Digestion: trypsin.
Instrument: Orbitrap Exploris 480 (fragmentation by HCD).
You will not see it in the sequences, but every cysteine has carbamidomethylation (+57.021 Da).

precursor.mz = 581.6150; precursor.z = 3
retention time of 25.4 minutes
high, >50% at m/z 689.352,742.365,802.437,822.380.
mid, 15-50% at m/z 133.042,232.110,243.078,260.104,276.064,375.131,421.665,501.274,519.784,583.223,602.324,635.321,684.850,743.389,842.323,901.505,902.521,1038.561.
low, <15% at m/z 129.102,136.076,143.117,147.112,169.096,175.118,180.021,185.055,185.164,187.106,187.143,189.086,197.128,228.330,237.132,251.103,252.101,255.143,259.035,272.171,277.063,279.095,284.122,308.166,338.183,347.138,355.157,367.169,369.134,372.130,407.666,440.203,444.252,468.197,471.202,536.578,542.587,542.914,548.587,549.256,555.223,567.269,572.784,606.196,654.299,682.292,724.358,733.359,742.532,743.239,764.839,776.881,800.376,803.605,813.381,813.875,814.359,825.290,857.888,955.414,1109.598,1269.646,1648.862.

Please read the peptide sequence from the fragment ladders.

With a charge of 3+, the precursor at m/z 581.6150 amounts to 1741.823 Da as a neutral molecule.

From the C-terminus, the y series, with water plus one proton (19.018) as its origin:
y1 175.118: +156.100 = R
y2 272.171: +97.053 = P
y4 444.252: +172.081 = perhaps A + T (order unknown)
y5 501.274: +57.022 = G
y6 602.324: +101.050 = T
y7 689.352: +87.028 = S
y8 802.437: +113.085 = L/I
y9 901.505: +99.068 = V
y10 1038.561: +137.056 = H
y11 1109.598: +71.037 = A
Last y ion to whole peptide (MH+): 633.23 = a gap that this step does not resolve

Reading from the N-terminal end, the b series starts at a proton (1.007):
b2 260.104: +259.097 = perhaps C(+57.02) + V, or M + Q (order unknown)
b3 375.131: +115.027 = D
b? 842.323: +467.192 = a gap that this step does not resolve

Given the precursor mass, the b ion at 375.131 and the y ion at 1109.598 break bonds that are 259.11 apart: perhaps C(+57.02) + V, or M + Q (order unknown)

Reading, N- to C-terminus: (259.097 Da)D(259.11 Da)AHVLSTG(172.081 Da)PR (unresolved stretches are given as masses). Read L as L or I.

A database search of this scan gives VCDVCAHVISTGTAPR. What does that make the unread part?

Gap 259.097 -> VC(cam) (259.099)
Gap 259.11 -> VC(cam) (259.099)
Gap 172.081 -> TA (172.085)
Peptide mass: 1741.824 Da (calculated).

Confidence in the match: very high, 99%
Ion assignments: 175.118: y1, 272.171: y2, 444.252: y4, 501.274: y5, 602.324: y6, 689.352: y7, 802.437: y8, 901.505: y9, 1038.561: y10, 519.784: y10++, 1109.598: y11, 635.321: y12++, 684.850: y13++, 742.365: y14++, 822.380: y15++, 548.587: y15+++, 260.104: b2, 375.131: b3, 842.323: b7, 421.665: b7++, 471.202: b8++, 255.143: y2-NH3, 733.359: y14-H2O++, 813.381: y15-H2O++, 813.875: y15-NH3++, 232.110: a2, 347.138: a3, 169.096: internal-AP, 189.086: internal-ST, 237.132: internal-HV, 276.064: internal-CD, 369.134: internal-CAH, 468.197: internal-VCAH, 133.042: imm. C(cam)